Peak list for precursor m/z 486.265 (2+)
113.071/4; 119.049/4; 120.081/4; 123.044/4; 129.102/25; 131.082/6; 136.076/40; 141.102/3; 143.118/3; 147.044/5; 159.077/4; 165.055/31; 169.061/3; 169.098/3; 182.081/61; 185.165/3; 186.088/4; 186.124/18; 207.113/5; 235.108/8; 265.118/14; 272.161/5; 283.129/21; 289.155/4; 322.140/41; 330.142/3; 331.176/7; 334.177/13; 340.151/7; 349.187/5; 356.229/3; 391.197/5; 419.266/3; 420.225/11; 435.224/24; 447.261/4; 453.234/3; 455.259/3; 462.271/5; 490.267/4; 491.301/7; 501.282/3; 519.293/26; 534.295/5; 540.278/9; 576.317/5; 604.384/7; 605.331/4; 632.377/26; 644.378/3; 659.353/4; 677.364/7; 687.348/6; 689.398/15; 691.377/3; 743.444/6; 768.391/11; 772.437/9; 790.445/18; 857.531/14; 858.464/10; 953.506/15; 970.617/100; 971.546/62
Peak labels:
y1 +Y: 182.08
y2 +T: 283.13
y3 +G: 340.15
y4 +I: 453.23
b2 +GK: 186.12
b3 +Y: 349.19
b4 +A: 420.23
b5 +V: 519.29
b6 +I: 632.38
b7 +G: 689.40
b8 +T: 790.45
y2-H2O: 265.12
y3-H2O: 322.14
y4-H2O: 435.22
y5-H2O: 534.30
y6-H2O: 605.33
y7-H2O: 768.39
b2-NH3: 169.10
b3-H2O: 331.18
b5-H2O: 501.28
b8-H2O: 772.44
a5: 491.30
a6: 604.38
internal GT-CO: 131.08
internal GT: 159.08
internal YA-CO: 207.11
internal YA: 235.11
internal IGT: 272.16
internal YAV: 334.18
internal YAVI: 447.26
internal KYAV: 462.27
immonium Y: 136.08
Best hit: GKYAVIGTY
Match confidence: 99%
PTMs: none | Molecular formula: C46H70N10O13 | Calculated monoisotopic mass: 970.5124 Da | Backbone bonds with an ion: 7 of 8 | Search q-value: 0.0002 | Species: Homo sapiens | Measured neutral mass: 970.515 Da

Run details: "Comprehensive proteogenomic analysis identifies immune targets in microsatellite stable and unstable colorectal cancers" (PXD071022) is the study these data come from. organism=Homo sapiens. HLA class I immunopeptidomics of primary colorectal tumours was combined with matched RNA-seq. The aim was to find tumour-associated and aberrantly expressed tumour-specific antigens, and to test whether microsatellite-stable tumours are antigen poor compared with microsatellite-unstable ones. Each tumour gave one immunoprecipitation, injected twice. Recorded for this sample: material: primary tumor tissue (colon); clinical group: colorectal adenocarcinoma; extract: HLA class I peptides (W6/32 immunoprecipitation). The workflow contained no protease digestion step. Measurements were performed with Orbitrap Ascend as the instrument.